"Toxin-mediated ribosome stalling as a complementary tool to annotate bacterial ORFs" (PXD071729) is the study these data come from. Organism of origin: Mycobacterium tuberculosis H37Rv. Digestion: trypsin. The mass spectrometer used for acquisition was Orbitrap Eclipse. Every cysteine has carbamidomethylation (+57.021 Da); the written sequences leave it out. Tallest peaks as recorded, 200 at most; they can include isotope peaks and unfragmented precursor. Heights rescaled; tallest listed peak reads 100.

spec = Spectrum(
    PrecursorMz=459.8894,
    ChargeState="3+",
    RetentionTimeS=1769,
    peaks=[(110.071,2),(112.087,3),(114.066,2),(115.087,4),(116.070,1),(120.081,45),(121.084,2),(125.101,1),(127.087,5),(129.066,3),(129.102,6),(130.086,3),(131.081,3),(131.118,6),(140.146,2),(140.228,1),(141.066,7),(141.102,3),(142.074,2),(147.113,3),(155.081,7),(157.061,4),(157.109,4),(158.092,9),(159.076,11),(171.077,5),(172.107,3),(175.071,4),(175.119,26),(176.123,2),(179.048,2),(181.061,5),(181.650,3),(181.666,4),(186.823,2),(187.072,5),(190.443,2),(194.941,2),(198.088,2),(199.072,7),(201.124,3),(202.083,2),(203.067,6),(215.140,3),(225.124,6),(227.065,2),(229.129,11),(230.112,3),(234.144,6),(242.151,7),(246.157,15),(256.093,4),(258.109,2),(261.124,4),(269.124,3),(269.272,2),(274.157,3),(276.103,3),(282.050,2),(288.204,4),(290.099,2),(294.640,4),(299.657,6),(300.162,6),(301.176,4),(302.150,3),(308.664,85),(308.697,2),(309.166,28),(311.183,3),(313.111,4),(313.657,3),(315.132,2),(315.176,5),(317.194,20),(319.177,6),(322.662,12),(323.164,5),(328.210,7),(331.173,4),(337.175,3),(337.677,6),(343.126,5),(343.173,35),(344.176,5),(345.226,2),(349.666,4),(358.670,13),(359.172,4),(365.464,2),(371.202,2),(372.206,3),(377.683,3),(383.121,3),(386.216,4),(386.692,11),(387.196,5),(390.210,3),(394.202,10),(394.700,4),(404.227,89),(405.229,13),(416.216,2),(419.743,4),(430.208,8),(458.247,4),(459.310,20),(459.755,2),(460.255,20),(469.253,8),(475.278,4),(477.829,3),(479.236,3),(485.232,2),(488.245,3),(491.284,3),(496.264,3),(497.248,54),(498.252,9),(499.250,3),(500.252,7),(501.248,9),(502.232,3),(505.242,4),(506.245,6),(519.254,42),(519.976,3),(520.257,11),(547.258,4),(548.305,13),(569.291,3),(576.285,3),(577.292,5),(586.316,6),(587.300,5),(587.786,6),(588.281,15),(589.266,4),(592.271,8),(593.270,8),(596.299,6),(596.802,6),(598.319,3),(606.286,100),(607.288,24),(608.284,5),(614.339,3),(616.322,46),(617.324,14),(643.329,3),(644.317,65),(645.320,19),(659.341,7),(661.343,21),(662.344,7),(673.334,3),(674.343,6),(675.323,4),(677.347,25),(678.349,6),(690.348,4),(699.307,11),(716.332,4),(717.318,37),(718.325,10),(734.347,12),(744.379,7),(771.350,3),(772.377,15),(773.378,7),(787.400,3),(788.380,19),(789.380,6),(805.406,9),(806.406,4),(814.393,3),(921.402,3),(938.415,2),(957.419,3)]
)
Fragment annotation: 112.087 is immonium R-NH3, 120.081 is immonium F, 121.084 is immonium F isotope, 127.087 is internal PG-CO, 155.081 is internal PG, 157.109 is y1-H2O+, 158.092 is y1-NH3+, 159.076 is a2+, 175.071 is internal SD-CO, 175.119 is y1+, 176.123 is y1+ isotope, 187.072 is b2+, 203.067 is internal SD, 229.129 is y2-NH3+, 230.112 is internal SAA, 246.157 is y2+, 290.099 is internal SDS, 294.640 is y6-H2O++, 302.150 is internal PGF, 311.183 is internal RPG, 313.657 is b6-H2O++, 315.176 is a3+, 317.194 is y3+, 322.662 is b6++, 323.164 is b6++ isotope, 343.173 is b3+, 344.176 is b3+ isotope, 358.670 is y7-H2O++, 359.172 is y7-H2O++ isotope, 377.683 is b7-H2O++, 386.216 is y4-H2O+, 386.692 is b7++, 387.196 is b7++ isotope, 404.227 is y4+, 405.229 is y4+ isotope, 430.208 is b8++, 469.253 is a5+, 479.236 is b5-H2O+, 497.248 is b5+, 498.252 is b5+ isotope, 501.248 is y5-H2O+, 502.232 is y5-NH3+, 519.254 is y5+, 520.257 is y5+ isotope, 587.786 is y11-NH3++, 588.281 is y6-H2O+, 593.270 is b12-H2O++, 596.299 is y11++, 596.802 is y11++ isotope, 606.286 is y6+, 607.288 is y6+ isotope, 616.322 is a6+, 617.324 is a6+ isotope, 644.317 is b6+, 645.320 is b6+ isotope, 716.332 is y7-H2O+, 717.318 is y7-NH3+, 718.325 is y7-NH3+ isotope, 734.347 is y7+, 744.379 is a7+, 772.377 is b7+, 773.378 is b7+ isotope, 921.402 is y9-NH3+
Candidate: GERPGFQSDSAAR
How sure: 99%
Chemical formula: C56H88N20O21 | Share of listed intensity explained: 59% | Bonds covered: 10 of 12 | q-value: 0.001 | Measured neutral mass: 1376.646 Da | Peptide ends: one end was not made by the enzyme | Order not fixed by the main ion series: G1-E2, P4-G5